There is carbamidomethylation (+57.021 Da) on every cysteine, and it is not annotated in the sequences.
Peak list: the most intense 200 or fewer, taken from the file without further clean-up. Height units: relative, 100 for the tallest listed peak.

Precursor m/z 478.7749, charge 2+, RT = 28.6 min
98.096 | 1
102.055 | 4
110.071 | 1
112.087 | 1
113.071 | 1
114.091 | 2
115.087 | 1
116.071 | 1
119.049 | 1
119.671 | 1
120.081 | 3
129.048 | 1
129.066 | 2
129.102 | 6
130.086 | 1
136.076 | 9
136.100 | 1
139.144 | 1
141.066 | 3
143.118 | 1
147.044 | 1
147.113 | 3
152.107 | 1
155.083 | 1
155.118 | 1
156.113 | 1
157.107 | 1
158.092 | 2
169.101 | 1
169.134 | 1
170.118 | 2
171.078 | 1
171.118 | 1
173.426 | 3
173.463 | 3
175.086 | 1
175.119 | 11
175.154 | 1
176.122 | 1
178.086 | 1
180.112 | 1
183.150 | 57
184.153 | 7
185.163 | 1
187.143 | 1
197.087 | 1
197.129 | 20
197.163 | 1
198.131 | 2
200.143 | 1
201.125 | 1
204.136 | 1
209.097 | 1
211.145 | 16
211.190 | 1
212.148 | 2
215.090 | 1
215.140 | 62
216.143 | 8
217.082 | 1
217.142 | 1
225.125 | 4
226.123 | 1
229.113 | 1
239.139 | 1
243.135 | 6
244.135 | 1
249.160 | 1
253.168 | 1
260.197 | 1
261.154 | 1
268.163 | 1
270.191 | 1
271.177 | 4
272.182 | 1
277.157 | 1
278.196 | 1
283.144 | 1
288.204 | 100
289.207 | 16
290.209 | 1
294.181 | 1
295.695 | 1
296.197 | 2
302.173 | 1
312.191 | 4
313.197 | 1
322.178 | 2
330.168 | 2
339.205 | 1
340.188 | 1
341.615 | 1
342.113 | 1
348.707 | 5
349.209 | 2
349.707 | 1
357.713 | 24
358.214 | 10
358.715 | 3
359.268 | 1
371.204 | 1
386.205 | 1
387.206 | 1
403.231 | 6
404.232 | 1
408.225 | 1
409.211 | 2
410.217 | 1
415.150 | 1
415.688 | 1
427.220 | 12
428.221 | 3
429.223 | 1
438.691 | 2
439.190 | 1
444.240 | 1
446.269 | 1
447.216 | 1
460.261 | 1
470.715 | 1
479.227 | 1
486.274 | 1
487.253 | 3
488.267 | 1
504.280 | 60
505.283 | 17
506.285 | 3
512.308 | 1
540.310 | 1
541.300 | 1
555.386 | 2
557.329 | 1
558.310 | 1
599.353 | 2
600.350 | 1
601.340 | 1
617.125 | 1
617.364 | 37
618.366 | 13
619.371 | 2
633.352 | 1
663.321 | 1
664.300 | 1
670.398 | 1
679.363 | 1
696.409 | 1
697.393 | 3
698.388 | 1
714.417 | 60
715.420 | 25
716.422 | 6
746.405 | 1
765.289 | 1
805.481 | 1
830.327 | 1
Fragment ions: 288.204 y2; 215.140 a2; 504.280 y4; 714.417 y6; 183.150 int. LP-CO; 617.364 y5; 715.420 y6 isotope; 357.713 y6++; 505.283 y4 isotope; 211.145 int. LP; 289.207 y2 isotope; 618.366 y5 isotope; 427.220 int. PITD; 175.119 y1; 358.214 y6++ isotope; 216.143 a2 isotope; 184.153 int. LP-CO isotope; 243.135 b2; 403.231 y3; 716.422 y6 2nd isotope; 348.707 y6-H2O++; 225.125 b2-H2O; 102.055 a1; 312.191 a3; 271.177 y2-NH3; 697.393 y6-NH3; 428.221 int. PITD isotope; 358.715 y6++ 2nd isotope; 506.285 y4 2nd isotope; 487.253 y4-NH3; 349.209 y6-H2O++ isotope; 619.371 y5 2nd isotope; 212.148 int. LP isotope; 322.178 b3-H2O; 599.353 y5-H2O; 330.168 int. ITD; 158.092 y1-NH3; 696.409 y6-H2O; 404.232 y3 isotope; 290.209 y2 2nd isotope; 386.205 y3-NH3; 112.087 imm(R-NH3); 486.274 y4-H2O; 217.082 int. TD; 429.223 int. PITD 2nd isotope; 176.122 y1 isotope; 313.197 a3 isotope; 272.182 y2-NH3 isotope; 340.188 b3
Top hit: ELPITDLR
Confidence: 99%
Competing matches: nothing close
Modifications: none
Molecular formula: C42H73N11O14
Precursor mass error: +1.5 ppm
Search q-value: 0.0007
Source protein: UDP-N-acetylglucosamine 4,6-dehydratase (pseB, D5RFG3)
Species: Fusobacterium nucleatum
Order not shown by the fragments: E1-L2

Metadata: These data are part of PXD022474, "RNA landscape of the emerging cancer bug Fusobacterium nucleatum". The sample derives from Fusobacterium nucleatum subsp. nucleatum ATCC 23726. Conditions of this sample: strain: ATCC 23726. Digest: trypsin. The spectra come from Orbitrap Fusion, and fragmentation was by HCD.